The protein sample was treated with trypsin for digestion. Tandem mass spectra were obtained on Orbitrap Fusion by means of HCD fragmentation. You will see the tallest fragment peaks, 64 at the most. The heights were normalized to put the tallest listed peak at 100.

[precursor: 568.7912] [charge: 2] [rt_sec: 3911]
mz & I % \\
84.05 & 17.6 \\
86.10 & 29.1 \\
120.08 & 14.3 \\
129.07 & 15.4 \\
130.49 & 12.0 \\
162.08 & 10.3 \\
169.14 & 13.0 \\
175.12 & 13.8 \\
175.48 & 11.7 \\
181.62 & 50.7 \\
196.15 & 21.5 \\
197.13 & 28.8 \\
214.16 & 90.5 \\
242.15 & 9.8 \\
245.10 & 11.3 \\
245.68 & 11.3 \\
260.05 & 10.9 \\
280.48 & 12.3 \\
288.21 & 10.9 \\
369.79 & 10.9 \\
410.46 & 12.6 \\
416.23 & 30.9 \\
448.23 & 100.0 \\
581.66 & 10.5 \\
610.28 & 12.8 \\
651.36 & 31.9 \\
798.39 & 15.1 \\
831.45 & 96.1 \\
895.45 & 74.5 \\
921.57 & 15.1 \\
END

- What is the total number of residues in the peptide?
  9 residues in total.

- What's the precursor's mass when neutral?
  A neutral mass of 1135.568 Da follows from (m/z − 1.00728) × 2.

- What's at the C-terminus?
  Arginine (R).

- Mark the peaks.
  175.12: y1 +R
651.36: y5
798.39: y6 +M[Oxidation]
895.45: y7 +P
448.23: y7^2+
242.15: b2 +QI
831.45: y7-CH4SO
416.23: y7-CH4SO^2+
214.16: a2
245.10: internal PM[Oxidation]
84.05: immonium E-H2O
86.10: immonium L/I
120.08: immonium F

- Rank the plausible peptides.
  QIPM[Oxidation]SFLER (prob. 98%)

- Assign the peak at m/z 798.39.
  m/z 798.39 is identified as y6, representing the last 6 residues (MSFLER), charge 1+.